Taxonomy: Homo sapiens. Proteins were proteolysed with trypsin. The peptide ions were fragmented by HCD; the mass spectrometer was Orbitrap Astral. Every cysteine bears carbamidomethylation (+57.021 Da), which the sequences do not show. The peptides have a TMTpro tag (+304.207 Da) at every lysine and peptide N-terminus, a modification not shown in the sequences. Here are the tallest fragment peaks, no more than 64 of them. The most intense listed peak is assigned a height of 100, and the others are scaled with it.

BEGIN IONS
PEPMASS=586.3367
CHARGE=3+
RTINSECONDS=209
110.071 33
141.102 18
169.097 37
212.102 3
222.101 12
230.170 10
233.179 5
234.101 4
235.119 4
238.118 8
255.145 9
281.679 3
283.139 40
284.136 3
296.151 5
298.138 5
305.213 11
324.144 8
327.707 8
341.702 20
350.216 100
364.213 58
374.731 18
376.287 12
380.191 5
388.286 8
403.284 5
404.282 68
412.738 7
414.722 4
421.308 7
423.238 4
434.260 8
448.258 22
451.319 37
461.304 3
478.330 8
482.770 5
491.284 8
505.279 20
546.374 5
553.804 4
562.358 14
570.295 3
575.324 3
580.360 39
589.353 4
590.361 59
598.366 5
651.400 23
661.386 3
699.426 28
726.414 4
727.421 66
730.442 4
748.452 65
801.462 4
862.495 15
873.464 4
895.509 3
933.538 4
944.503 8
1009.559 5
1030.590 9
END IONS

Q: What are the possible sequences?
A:
* VWHPANPAEK (almost certain, 99%)

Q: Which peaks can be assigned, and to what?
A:
ion	m/z
y1	451.32
y2	580.36
y3	651.40
y4	748.45
y4(2+)	374.73
y5	862.50
y6	933.54
y7	1030.59
b1	404.28
b2	590.36
b3	727.42
b3(2+)	364.21
b4(2+)	412.74
b5	895.51
b5(2+)	448.26
b6	1009.56
b6(2+)	505.28
b7(2+)	553.80
y2-18(2+)	281.68
y4-18	730.44
y5-17(2+)	423.24
y8-18(2+)	575.32
a1	376.29
a3	699.43
PA-28 internal	141.10
PA internal	169.10
NP internal	212.10
HP internal	235.12
PAN internal	283.14
WH-28 internal	296.15
PAE internal	298.14
WH internal	324.14
PANP internal	380.19
H immonium	110.07
cleaved tag	305.21

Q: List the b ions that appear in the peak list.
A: b1, b2, b3, b4, b5, b6 and b7.

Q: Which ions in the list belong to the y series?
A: y1, y2, y3, y4, y5, y6 and y7.

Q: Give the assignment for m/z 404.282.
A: The peak at m/z 404.282 belongs to b1, i.e. the first residue (V), charge 1+.